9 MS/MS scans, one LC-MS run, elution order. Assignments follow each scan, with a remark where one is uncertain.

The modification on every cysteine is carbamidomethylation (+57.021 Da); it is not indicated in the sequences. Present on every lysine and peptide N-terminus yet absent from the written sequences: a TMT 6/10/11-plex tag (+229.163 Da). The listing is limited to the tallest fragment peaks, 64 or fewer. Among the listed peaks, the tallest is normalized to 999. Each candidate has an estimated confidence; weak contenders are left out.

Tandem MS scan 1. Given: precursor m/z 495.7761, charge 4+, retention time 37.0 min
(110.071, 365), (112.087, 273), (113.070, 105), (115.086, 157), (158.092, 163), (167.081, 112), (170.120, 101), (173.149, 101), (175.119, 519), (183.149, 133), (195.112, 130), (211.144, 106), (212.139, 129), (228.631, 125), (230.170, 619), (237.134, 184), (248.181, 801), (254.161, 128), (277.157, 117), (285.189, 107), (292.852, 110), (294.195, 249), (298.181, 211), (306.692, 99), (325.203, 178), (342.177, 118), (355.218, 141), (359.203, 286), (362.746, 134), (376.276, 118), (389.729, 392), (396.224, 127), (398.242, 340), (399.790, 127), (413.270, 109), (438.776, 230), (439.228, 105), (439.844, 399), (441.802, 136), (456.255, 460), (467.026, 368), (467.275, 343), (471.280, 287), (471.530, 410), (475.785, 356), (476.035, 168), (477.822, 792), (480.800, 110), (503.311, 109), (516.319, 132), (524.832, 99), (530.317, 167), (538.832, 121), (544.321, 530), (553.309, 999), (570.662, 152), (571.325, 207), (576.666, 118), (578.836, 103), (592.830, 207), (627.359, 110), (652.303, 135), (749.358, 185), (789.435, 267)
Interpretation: SRRPS[+79.9663]PLAPRPPPSR
Confidence in the match: good
Competing matches: S[+79.9663]RRPSPLAPRPPPSR - speculative
Elemental formula: C80[13C]4H144N28[15N]O24P; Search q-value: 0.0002; Neutral mass: 1979.075 Da
Labelled peaks (first sequence):
(110.071, 365) "n/a", (112.087, 273) "immonium R-NH3", (113.070, 105) "n/a", (115.086, 157) "n/a", (158.092, 163) "y1-NH3", (167.081, 112) "n/a", (170.120, 101) "n/a", (173.149, 101) "n/a", (175.119, 519) "y1", (183.149, 133) "n/a", (195.112, 130) "n/a", (211.144, 106) "n/a", (212.139, 129) "n/a", (228.631, 125) "y4(2+)", (230.170, 619) "intact tag", (237.134, 184) "n/a", (248.181, 801) "n/a", (254.161, 128) "n/a", (277.157, 117) "y5(2+)", (285.189, 107) "n/a", (292.852, 110) "n/a", (294.195, 249) "n/a", (298.181, 211) "n/a", (306.692, 99) "b3-NH3(2+)", (325.203, 178) "n/a", (342.177, 118) "y3-NH3", (355.218, 141) "b4-NH3(2+)", (359.203, 286) "y3", (362.746, 134) "n/a", (376.276, 118) "n/a", (389.729, 392) "n/a", (396.224, 127) "n/a", (398.242, 340) "b5-H3PO4(2+)", (399.790, 127) "n/a", (413.270, 109) "n/a", (438.776, 230) "n/a", (439.228, 105) "y4-NH3", (439.844, 399) "n/a", (441.802, 136) "n/a", (456.255, 460) "y4", (467.026, 368) "n/a", (467.275, 343) "n/a", (471.280, 287) "p-H3PO4(4+)", (471.530, 410) "p-H3PO4(4+)+i", (475.785, 356) "n/a", (476.035, 168) "n/a", (477.822, 792) "n/a", (480.800, 110) "n/a", (503.311, 109) "b7-H3PO4(2+)", (516.319, 132) "n/a", (524.832, 99) "n/a", (530.317, 167) "n/a", (538.832, 121) "b8-H3PO4(2+)", (544.321, 530) "y10(2+)", (553.309, 999) "y5", (570.662, 152) "n/a", (571.325, 207) "n/a", (576.666, 118) "n/a", (578.836, 103) "y11-H3PO4(2+)", (592.830, 207) "n/a", (627.359, 110) "y12-H3PO4(2+)", (652.303, 135) "n/a", (749.358, 185) "n/a", (789.435, 267) "y7-NH3"

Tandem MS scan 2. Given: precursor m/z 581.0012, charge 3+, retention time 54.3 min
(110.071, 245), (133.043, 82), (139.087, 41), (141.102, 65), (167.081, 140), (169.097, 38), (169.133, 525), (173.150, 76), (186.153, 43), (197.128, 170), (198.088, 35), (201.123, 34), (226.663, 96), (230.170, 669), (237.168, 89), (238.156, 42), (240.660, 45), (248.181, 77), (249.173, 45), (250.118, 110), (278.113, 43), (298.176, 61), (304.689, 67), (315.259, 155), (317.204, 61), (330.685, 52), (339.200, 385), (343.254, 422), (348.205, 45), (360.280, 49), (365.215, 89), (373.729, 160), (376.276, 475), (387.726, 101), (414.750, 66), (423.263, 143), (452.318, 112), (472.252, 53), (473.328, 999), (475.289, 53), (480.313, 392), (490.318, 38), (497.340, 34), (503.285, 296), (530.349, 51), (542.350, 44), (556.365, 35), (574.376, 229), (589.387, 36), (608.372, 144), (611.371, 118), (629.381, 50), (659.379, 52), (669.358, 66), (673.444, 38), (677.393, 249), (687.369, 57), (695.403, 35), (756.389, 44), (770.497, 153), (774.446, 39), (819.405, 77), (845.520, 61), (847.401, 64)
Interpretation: LHQS[+79.9663]PVPVTPK
Confidence in the match: firm
Elemental formula: C71[13C]8H132N17[15N]2O22P; Neutral mass: 1739.982 Da
Labelled peaks:
(110.071, 245) "immonium H", (133.043, 82) "n/a", (139.087, 41) "n/a", (141.102, 65) "n/a", (167.081, 140) "n/a", (169.097, 38) "n/a", (169.133, 525) "int. PV-CO", (173.150, 76) "n/a", (186.153, 43) "n/a", (197.128, 170) "int. PV", (198.088, 35) "n/a", (201.123, 34) "int. VT", (226.663, 96) "n/a", (230.170, 669) "intact tag", (237.168, 89) "y2(2+)", (238.156, 42) "n/a", (240.660, 45) "b2(2+)", (248.181, 77) "n/a", (249.173, 45) "n/a", (250.118, 110) "n/a", (278.113, 43) "n/a", (298.176, 61) "int. PVT", (304.689, 67) "b3(2+)", (315.259, 155) "a1", (317.204, 61) "n/a", (330.685, 52) "n/a", (339.200, 385) "b4-H3PO4(2+)", (343.254, 422) "b1", (348.205, 45) "n/a", (360.280, 49) "n/a", (365.215, 89) "n/a", (373.729, 160) "n/a", (376.276, 475) "y1", (387.726, 101) "b5-H3PO4(2+)", (414.750, 66) "n/a", (423.263, 143) "n/a", (452.318, 112) "a2", (472.252, 53) "n/a", (473.328, 999) "y2", (475.289, 53) "n/a", (480.313, 392) "b2", (490.318, 38) "n/a", (497.340, 34) "n/a", (503.285, 296) "n/a", (530.349, 51) "n/a", (542.350, 44) "n/a", (556.365, 35) "y3-H2O", (574.376, 229) "y3", (589.387, 36) "n/a", (608.372, 144) "b3", (611.371, 118) "n/a", (629.381, 50) "n/a", (659.379, 52) "n/a", (669.358, 66) "n/a", (673.444, 38) "y4", (677.393, 249) "b4-H3PO4", (687.369, 57) "n/a", (695.403, 35) "n/a", (756.389, 44) "n/a", (770.497, 153) "y5", (774.446, 39) "b5-H3PO4", (819.405, 77) "n/a", (845.520, 61) "n/a", (847.401, 64) "n/a"

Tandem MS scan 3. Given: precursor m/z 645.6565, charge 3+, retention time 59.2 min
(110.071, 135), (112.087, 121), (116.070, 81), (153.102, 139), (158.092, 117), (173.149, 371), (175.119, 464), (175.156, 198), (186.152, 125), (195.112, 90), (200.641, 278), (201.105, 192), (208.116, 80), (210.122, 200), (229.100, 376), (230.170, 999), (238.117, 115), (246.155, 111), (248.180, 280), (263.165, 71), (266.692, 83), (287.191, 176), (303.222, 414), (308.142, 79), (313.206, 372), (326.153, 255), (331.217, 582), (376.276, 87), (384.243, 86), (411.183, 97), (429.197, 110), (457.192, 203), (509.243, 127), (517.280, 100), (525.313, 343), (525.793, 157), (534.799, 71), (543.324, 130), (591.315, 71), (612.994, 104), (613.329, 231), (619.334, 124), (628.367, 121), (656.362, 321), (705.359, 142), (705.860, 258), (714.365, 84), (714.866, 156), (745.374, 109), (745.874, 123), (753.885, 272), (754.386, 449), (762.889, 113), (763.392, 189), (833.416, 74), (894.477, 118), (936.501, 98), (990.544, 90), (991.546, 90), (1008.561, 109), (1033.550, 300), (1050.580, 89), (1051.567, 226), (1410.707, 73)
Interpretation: TPPMMPGS[+79.9663]QRPLSAR
Confidence in the match: firm
Elemental formula: C76[13C]4H137N23[15N]O25PS2; Neutral mass: 1933.948 Da
Labelled peaks:
(110.071, 135) "n/a", (112.087, 121) "immonium R-NH3", (116.070, 81) "n/a", (153.102, 139) "n/a", (158.092, 117) "y1-NH3", (173.149, 371) "n/a", (175.119, 464) "y1", (175.156, 198) "n/a", (186.152, 125) "n/a", (195.112, 90) "n/a", (200.641, 278) "n/a", (201.105, 192) "n/a", (208.116, 80) "n/a", (210.122, 200) "n/a", (229.100, 376) "n/a", (230.170, 999) "intact tag", (238.117, 115) "n/a", (246.155, 111) "y2", (248.180, 280) "n/a", (263.165, 71) "n/a", (266.692, 83) "n/a", (287.191, 176) "n/a", (303.222, 414) "a1", (308.142, 79) "n/a", (313.206, 372) "n/a", (326.153, 255) "int. PPM", (331.217, 582) "b1", (376.276, 87) "n/a", (384.243, 86) "n/a", (411.183, 97) "n/a", (429.197, 110) "n/a", (457.192, 203) "int. PPMM", (509.243, 127) "n/a", (517.280, 100) "n/a", (525.313, 343) "n/a", (525.793, 157) "y10-H3PO4(2+)", (534.799, 71) "n/a", (543.324, 130) "y5", (591.315, 71) "y11-H3PO4(2+)", (612.994, 104) "p-H3PO4(3+)", (613.329, 231) "n/a", (619.334, 124) "n/a", (628.367, 121) "a4", (656.362, 321) "b4", (705.359, 142) "y13-H3PO4(2+)", (705.860, 258) "n/a", (714.365, 84) "n/a", (714.866, 156) "n/a", (745.374, 109) "n/a", (745.874, 123) "n/a", (753.885, 272) "y14-H3PO4(2+)", (754.386, 449) "y14-H3PO4(2+)+i", (762.889, 113) "n/a", (763.392, 189) "n/a", (833.416, 74) "n/a", (894.477, 118) "n/a", (936.501, 98) "n/a", (990.544, 90) "n/a", (991.546, 90) "n/a", (1008.561, 109) "n/a", (1033.550, 300) "n/a", (1050.580, 89) "y10-H3PO4", (1051.567, 226) "n/a", (1410.707, 73) "n/a"

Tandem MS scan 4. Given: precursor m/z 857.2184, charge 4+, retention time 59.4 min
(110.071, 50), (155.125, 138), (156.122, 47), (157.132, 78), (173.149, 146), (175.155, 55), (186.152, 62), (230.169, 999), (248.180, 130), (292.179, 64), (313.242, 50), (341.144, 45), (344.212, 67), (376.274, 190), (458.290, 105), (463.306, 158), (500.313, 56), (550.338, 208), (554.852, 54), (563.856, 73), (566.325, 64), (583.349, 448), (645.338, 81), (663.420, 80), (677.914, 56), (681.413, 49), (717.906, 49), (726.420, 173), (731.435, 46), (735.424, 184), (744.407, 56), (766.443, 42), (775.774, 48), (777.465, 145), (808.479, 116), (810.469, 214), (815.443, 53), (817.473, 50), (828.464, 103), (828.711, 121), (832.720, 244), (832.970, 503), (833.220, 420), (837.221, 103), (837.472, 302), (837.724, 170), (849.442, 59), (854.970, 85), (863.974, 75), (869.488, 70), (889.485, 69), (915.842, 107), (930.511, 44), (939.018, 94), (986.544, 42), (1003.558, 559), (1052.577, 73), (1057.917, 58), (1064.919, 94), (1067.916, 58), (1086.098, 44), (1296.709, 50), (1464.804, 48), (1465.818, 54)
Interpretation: NRT[+79.9663]PAKVEDAADSATKPENLSSK
Confidence in the match: firm
Elemental formula: C132[13C]16H250N35[15N]4O50P; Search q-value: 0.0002; Neutral mass: 3424.844 Da
Labelled peaks:
(110.071, 50) "n/a", (155.125, 138) "n/a", (156.122, 47) "n/a", (157.132, 78) "n/a", (173.149, 146) "n/a", (175.155, 55) "n/a", (186.152, 62) "n/a", (230.169, 999) "intact tag", (248.180, 130) "n/a", (292.179, 64) "b3-H3PO4(2+)", (313.242, 50) "n/a", (341.144, 45) "int. PEN", (344.212, 67) "b1", (376.274, 190) "y1", (458.290, 105) "n/a", (463.306, 158) "y2", (500.313, 56) "b2", (550.338, 208) "y3", (554.852, 54) "b6-H3PO4(2+)", (563.856, 73) "n/a", (566.325, 64) "n/a", (583.349, 448) "b3-H3PO4", (645.338, 81) "n/a", (663.420, 80) "y4", (677.914, 56) "n/a", (681.413, 49) "n/a", (717.906, 49) "n/a", (726.420, 173) "b9-H3PO4(2+)", (731.435, 46) "y9(2+)", (735.424, 184) "n/a", (744.407, 56) "n/a", (766.443, 42) "n/a", (775.774, 48) "n/a", (777.465, 145) "y5", (808.479, 116) "n/a", (810.469, 214) "y11(2+)", (815.443, 53) "n/a", (817.473, 50) "n/a", (828.464, 103) "n/a", (828.711, 121) "n/a", (832.720, 244) "p-H3PO4(4+)", (832.970, 503) "p-H3PO4(4+)+i", (833.220, 420) "p-H3PO4(4+)+2i", (837.221, 103) "n/a", (837.472, 302) "n/a", (837.724, 170) "n/a", (849.442, 59) "n/a", (854.970, 85) "b12-H3PO4(2+)", (863.974, 75) "n/a", (869.488, 70) "int. PAKVED", (889.485, 69) "y6-NH3", (915.842, 107) "y20(3+)", (930.511, 44) "y14-NH3(2+)", (939.018, 94) "y14(2+)", (986.544, 42) "n/a", (1003.558, 559) "y7", (1052.577, 73) "n/a", (1057.917, 58) "n/a", (1064.919, 94) "n/a", (1067.916, 58) "n/a", (1086.098, 44) "n/a", (1296.709, 50) "n/a", (1464.804, 48) "n/a", (1465.818, 54) "n/a"

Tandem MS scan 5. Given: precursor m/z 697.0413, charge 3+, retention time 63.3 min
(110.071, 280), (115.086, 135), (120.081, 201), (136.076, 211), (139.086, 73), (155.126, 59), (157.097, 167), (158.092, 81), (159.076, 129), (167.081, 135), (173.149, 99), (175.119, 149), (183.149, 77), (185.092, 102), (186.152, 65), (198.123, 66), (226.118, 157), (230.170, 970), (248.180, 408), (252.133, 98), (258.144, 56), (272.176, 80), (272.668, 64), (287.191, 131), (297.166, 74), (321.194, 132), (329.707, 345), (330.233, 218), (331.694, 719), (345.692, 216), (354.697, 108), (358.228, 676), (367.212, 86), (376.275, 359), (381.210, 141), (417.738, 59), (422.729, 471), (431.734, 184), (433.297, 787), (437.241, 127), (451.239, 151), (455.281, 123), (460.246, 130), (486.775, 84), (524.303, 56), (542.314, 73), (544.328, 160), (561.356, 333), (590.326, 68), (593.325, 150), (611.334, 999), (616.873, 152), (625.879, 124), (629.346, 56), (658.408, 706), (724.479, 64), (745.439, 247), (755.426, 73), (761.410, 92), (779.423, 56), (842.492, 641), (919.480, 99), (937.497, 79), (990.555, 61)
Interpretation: GAPSS[+79.9663]PATGVLPSPQGK
Confidence in the match: good
Elemental formula: C83[13C]8H152N21[15N]2O30P; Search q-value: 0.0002; Neutral mass: 2088.102 Da
Labelled peaks:
(110.071, 280) "n/a", (115.086, 135) "n/a", (120.081, 201) "n/a", (136.076, 211) "n/a", (139.086, 73) "n/a", (155.126, 59) "n/a", (157.097, 167) "int. GV", (158.092, 81) "n/a", (159.076, 129) "int. TG", (167.081, 135) "int. PS-H2O", (173.149, 99) "n/a", (175.119, 149) "n/a", (183.149, 77) "n/a", (185.092, 102) "int. PS", (186.152, 65) "n/a", (198.123, 66) "int. PQ-CO", (226.118, 157) "int. PQ", (230.170, 970) "intact tag", (248.180, 408) "n/a", (252.133, 98) "n/a", (258.144, 56) "int. TGV", (272.176, 80) "n/a", (272.668, 64) "y3-NH3(2+)", (287.191, 131) "b1", (297.166, 74) "n/a", (321.194, 132) "y4-NH3(2+)", (329.707, 345) "y4(2+)", (330.233, 218) "a2", (331.694, 719) "n/a", (345.692, 216) "n/a", (354.697, 108) "n/a", (358.228, 676) "b2", (367.212, 86) "n/a", (376.275, 359) "y1", (381.210, 141) "n/a", (417.738, 59) "n/a", (422.729, 471) "n/a", (431.734, 184) "n/a", (433.297, 787) "y2", (437.241, 127) "n/a", (451.239, 151) "n/a", (455.281, 123) "b3", (460.246, 130) "n/a", (486.775, 84) "n/a", (524.303, 56) "b4-H2O", (542.314, 73) "b4", (544.328, 160) "y3-NH3", (561.356, 333) "y3", (590.326, 68) "n/a", (593.325, 150) "n/a", (611.334, 999) "b5-H3PO4", (616.873, 152) "n/a", (625.879, 124) "n/a", (629.346, 56) "n/a", (658.408, 706) "y4", (724.479, 64) "n/a", (745.439, 247) "y5", (755.426, 73) "n/a", (761.410, 92) "n/a", (779.423, 56) "b7-H3PO4", (842.492, 641) "y6", (919.480, 99) "n/a", (937.497, 79) "b9-H3PO4", (990.555, 61) "n/a"

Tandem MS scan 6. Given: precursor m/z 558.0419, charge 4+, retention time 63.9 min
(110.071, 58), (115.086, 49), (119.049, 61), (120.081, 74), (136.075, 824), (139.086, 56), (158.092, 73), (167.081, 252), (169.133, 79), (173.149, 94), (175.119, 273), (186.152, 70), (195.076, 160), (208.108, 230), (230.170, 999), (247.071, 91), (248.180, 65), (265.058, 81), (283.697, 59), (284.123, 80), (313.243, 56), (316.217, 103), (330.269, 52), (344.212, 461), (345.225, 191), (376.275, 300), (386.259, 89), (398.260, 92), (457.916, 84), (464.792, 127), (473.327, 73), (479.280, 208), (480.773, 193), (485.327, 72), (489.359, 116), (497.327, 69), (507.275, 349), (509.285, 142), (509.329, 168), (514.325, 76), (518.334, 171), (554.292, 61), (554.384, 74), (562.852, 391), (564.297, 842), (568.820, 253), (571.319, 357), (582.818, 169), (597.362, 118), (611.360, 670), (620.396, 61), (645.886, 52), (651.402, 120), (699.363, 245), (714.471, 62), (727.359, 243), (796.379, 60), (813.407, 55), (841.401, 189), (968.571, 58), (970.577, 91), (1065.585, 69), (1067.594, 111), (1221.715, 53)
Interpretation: NYGYNPS[+79.9663]PVKPEGLR
Confidence in the match: firm
Elemental formula: C92[13C]8H156N23[15N]2O30P; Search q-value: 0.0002; Neutral mass: 2228.138 Da
Labelled peaks:
(110.071, 58) "n/a", (115.086, 49) "n/a", (119.049, 61) "n/a", (120.081, 74) "n/a", (136.075, 824) "immonium Y", (139.086, 56) "n/a", (158.092, 73) "y1-NH3", (167.081, 252) "n/a", (169.133, 79) "n/a", (173.149, 94) "n/a", (175.119, 273) "y1", (186.152, 70) "n/a", (195.076, 160) "n/a", (208.108, 230) "n/a", (230.170, 999) "intact tag", (247.071, 91) "n/a", (248.180, 65) "n/a", (265.058, 81) "int. PS[+79.9663]", (283.697, 59) "n/a", (284.123, 80) "int. PEG", (313.243, 56) "n/a", (316.217, 103) "a1", (330.269, 52) "n/a", (344.212, 461) "b1", (345.225, 191) "y3", (376.275, 300) "n/a", (386.259, 89) "n/a", (398.260, 92) "n/a", (457.916, 84) "n/a", (464.792, 127) "y6(2+)", (473.327, 73) "n/a", (479.280, 208) "a2", (480.773, 193) "n/a", (485.327, 72) "n/a", (489.359, 116) "n/a", (497.327, 69) "n/a", (507.275, 349) "b2", (509.285, 142) "n/a", (509.329, 168) "n/a", (514.325, 76) "y7(2+)", (518.334, 171) "n/a", (554.292, 61) "y5-NH3", (554.384, 74) "int. PVK", (562.852, 391) "y8(2+)", (564.297, 842) "b3", (568.820, 253) "n/a", (571.319, 357) "y5", (582.818, 169) "n/a", (597.362, 118) "y9-H3PO4(2+)", (611.360, 670) "n/a", (620.396, 61) "n/a", (645.886, 52) "y10-H3PO4(2+)", (651.402, 120) "n/a", (699.363, 245) "a4", (714.471, 62) "n/a", (727.359, 243) "b4", (796.379, 60) "n/a", (813.407, 55) "a5", (841.401, 189) "b5", (968.571, 58) "n/a", (970.577, 91) "n/a", (1065.585, 69) "n/a", (1067.594, 111) "n/a", (1221.715, 53) "n/a"

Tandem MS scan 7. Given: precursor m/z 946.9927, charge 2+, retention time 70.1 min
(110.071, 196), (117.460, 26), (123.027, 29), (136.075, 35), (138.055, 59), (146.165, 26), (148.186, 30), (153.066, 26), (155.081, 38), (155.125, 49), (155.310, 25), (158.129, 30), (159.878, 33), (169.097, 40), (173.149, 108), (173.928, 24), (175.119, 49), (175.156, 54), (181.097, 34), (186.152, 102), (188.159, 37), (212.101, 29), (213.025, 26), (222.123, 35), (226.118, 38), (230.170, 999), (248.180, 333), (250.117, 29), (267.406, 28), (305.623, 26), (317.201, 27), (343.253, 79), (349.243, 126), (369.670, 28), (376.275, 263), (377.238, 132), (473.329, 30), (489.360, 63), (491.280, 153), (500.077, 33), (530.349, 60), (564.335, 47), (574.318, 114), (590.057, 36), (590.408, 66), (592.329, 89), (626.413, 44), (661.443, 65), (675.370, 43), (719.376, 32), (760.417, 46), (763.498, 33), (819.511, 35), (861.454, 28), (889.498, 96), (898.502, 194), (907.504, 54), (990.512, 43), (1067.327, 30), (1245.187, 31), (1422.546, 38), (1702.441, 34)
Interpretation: FNTVS[+79.9663]ESGTATLK
Confidence in the match: fair
Competing matches: FNTVSES[+79.9663]GTATLK - speculative
Neutral mass: 1891.971 Da
Labelled peaks (first sequence):
(110.071, 196) "n/a", (117.460, 26) "n/a", (123.027, 29) "n/a", (136.075, 35) "n/a", (138.055, 59) "n/a", (146.165, 26) "n/a", (148.186, 30) "n/a", (153.066, 26) "n/a", (155.081, 38) "n/a", (155.125, 49) "n/a", (155.310, 25) "n/a", (158.129, 30) "n/a", (159.878, 33) "n/a", (169.097, 40) "n/a", (173.149, 108) "n/a", (173.928, 24) "n/a", (175.119, 49) "n/a", (175.156, 54) "n/a", (181.097, 34) "n/a", (186.152, 102) "n/a", (188.159, 37) "n/a", (212.101, 29) "n/a", (213.025, 26) "n/a", (222.123, 35) "n/a", (226.118, 38) "n/a", (230.170, 999) "intact tag", (248.180, 333) "n/a", (250.117, 29) "n/a", (267.406, 28) "n/a", (305.623, 26) "n/a", (317.201, 27) "n/a", (343.253, 79) "n/a", (349.243, 126) "a1", (369.670, 28) "n/a", (376.275, 263) "y1", (377.238, 132) "b1", (473.329, 30) "n/a", (489.360, 63) "y2", (491.280, 153) "b2", (500.077, 33) "n/a", (530.349, 60) "n/a", (564.335, 47) "a3", (574.318, 114) "b3-H2O", (590.057, 36) "n/a", (590.408, 66) "y3", (592.329, 89) "b3", (626.413, 44) "n/a", (661.443, 65) "y4", (675.370, 43) "n/a", (719.376, 32) "n/a", (760.417, 46) "b5-H3PO4", (763.498, 33) "n/a", (819.511, 35) "y6", (861.454, 28) "n/a", (889.498, 96) "n/a", (898.502, 194) "n/a", (907.504, 54) "n/a", (990.512, 43) "n/a", (1067.327, 30) "n/a", (1245.187, 31) "n/a", (1422.546, 38) "n/a", (1702.441, 34) "n/a"

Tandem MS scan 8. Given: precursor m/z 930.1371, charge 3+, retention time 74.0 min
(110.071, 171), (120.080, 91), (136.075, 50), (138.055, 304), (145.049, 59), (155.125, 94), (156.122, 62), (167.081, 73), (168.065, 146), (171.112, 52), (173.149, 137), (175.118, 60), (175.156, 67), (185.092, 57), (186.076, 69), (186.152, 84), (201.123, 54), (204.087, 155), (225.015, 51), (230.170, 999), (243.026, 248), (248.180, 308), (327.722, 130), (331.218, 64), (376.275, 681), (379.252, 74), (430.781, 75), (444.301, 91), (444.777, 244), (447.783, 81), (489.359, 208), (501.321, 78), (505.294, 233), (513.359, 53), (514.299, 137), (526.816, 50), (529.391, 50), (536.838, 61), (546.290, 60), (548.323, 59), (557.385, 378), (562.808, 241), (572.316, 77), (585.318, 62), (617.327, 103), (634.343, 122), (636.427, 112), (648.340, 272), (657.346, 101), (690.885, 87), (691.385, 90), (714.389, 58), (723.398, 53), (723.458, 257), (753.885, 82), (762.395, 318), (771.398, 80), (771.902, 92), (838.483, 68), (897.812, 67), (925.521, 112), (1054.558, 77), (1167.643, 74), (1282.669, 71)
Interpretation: TKS[+79.9663]HDDGNIDLESDSFLK
Confidence in the match: good
Competing matches: T[+79.9663]KSHDDGNIDLESDSFLK - speculative
Elemental formula: C109[13C]12H194N26[15N]3O43P; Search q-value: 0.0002; Neutral mass: 2787.389 Da
Labelled peaks (first sequence):
(110.071, 171) "immonium H", (120.080, 91) "immonium F", (136.075, 50) "n/a", (138.055, 304) "n/a", (145.049, 59) "n/a", (155.125, 94) "n/a", (156.122, 62) "n/a", (167.081, 73) "n/a", (168.065, 146) "n/a", (171.112, 52) "n/a", (173.149, 137) "n/a", (175.118, 60) "n/a", (175.156, 67) "n/a", (185.092, 57) "n/a", (186.076, 69) "n/a", (186.152, 84) "n/a", (201.123, 54) "n/a", (204.087, 155) "n/a", (225.015, 51) "n/a", (230.170, 999) "intact tag", (243.026, 248) "n/a", (248.180, 308) "n/a", (327.722, 130) "n/a", (331.218, 64) "b1", (376.275, 681) "y1", (379.252, 74) "b3-H3PO4(2+)", (430.781, 75) "n/a", (444.301, 91) "n/a", (444.777, 244) "n/a", (447.783, 81) "b4-H3PO4(2+)", (489.359, 208) "y2", (501.321, 78) "n/a", (505.294, 233) "b5-H3PO4(2+)", (513.359, 53) "n/a", (514.299, 137) "n/a", (526.816, 50) "n/a", (529.391, 50) "n/a", (536.838, 61) "n/a", (546.290, 60) "n/a", (548.323, 59) "n/a", (557.385, 378) "n/a", (562.808, 241) "b6-H3PO4(2+)", (572.316, 77) "n/a", (585.318, 62) "n/a", (617.327, 103) "n/a", (634.343, 122) "n/a", (636.427, 112) "y3", (648.340, 272) "b8-H3PO4(2+)", (657.346, 101) "n/a", (690.885, 87) "n/a", (691.385, 90) "n/a", (714.389, 58) "n/a", (723.398, 53) "n/a", (723.458, 257) "y4", (753.885, 82) "n/a", (762.395, 318) "b10-H3PO4(2+)", (771.398, 80) "n/a", (771.902, 92) "n/a", (838.483, 68) "y5", (897.812, 67) "n/a", (925.521, 112) "y6", (1054.558, 77) "y7", (1167.643, 74) "y8", (1282.669, 71) "y9"

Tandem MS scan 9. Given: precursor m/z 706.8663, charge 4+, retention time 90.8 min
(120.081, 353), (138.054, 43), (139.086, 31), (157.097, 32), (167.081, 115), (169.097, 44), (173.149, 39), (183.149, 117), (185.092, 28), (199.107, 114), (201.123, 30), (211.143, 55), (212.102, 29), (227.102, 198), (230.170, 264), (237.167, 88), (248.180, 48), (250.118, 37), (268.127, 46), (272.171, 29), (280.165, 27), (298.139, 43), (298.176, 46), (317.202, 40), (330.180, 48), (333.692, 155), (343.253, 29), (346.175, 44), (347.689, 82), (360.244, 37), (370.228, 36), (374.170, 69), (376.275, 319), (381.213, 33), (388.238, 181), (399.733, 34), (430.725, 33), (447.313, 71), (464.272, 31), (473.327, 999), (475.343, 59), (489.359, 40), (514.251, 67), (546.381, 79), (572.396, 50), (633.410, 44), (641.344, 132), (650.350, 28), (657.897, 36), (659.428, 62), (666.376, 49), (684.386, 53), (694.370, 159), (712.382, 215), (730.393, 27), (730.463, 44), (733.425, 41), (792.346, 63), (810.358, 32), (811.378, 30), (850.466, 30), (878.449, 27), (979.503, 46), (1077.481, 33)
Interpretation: SAPS[+79.9663]SAPSTPLSTDAPEFLSVPK
Confidence in the match: tentative
Competing matches: SAPSS[+79.9663]APSTPLSTDAPEFLSVPK - speculative; SAPSSAPST[+79.9663]PLSTDAPEFLSVPK - speculative
Neutral mass: 2823.436 Da
Labelled peaks (first sequence):
(120.081, 353) "immonium F", (138.054, 43) "n/a", (139.086, 31) "n/a", (157.097, 32) "int. PS-CO", (167.081, 115) "int. PS-H2O", (169.097, 44) "int. AP", (173.149, 39) "n/a", (183.149, 117) "int. PL-CO", (185.092, 28) "int. PS", (199.107, 114) "int. TP", (201.123, 30) "int. LS", (211.143, 55) "int. PL", (212.102, 29) "n/a", (227.102, 198) "int. PE", (230.170, 264) "intact tag", (237.167, 88) "y2(2+)", (248.180, 48) "n/a", (250.118, 37) "n/a", (268.127, 46) "n/a", (272.171, 29) "n/a", (280.165, 27) "int. PLS-H2O", (298.139, 43) "int. APE", (298.176, 46) "int. PLS", (317.202, 40) "b1", (330.180, 48) "n/a", (333.692, 155) "n/a", (343.253, 29) "n/a", (346.175, 44) "n/a", (347.689, 82) "n/a", (360.244, 37) "a2", (370.228, 36) "b2-H2O", (374.170, 69) "int. PEF", (376.275, 319) "y1", (381.213, 33) "n/a", (388.238, 181) "b2", (399.733, 34) "n/a", (430.725, 33) "n/a", (447.313, 71) "n/a", (464.272, 31) "n/a", (473.327, 999) "y2", (475.343, 59) "n/a", (489.359, 40) "n/a", (514.251, 67) "int. PLSTD", (546.381, 79) "n/a", (572.396, 50) "y3", (633.410, 44) "n/a", (641.344, 132) "b5-H3PO4", (650.350, 28) "n/a", (657.897, 36) "n/a", (659.428, 62) "y4", (666.376, 49) "y10(2+)", (684.386, 53) "n/a", (694.370, 159) "n/a", (712.382, 215) "b6-H3PO4", (730.393, 27) "n/a", (730.463, 44) "n/a", (733.425, 41) "n/a", (792.346, 63) "b6-H2O", (810.358, 32) "b6", (811.378, 30) "n/a", (850.466, 30) "n/a", (878.449, 27) "n/a", (979.503, 46) "n/a", (1077.481, 33) "b9-H2O"

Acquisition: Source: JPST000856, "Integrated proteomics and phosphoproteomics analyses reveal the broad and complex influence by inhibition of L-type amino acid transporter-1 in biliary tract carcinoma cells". Sample source (organism): Homo sapiens. Sample conditions: strain: HuCCT1; material: biliary tract cancer cells; extract: IMAC phosphopeptide enrichment. The peptides come from proteins digested with trypsin. Spectra from Q Exactive.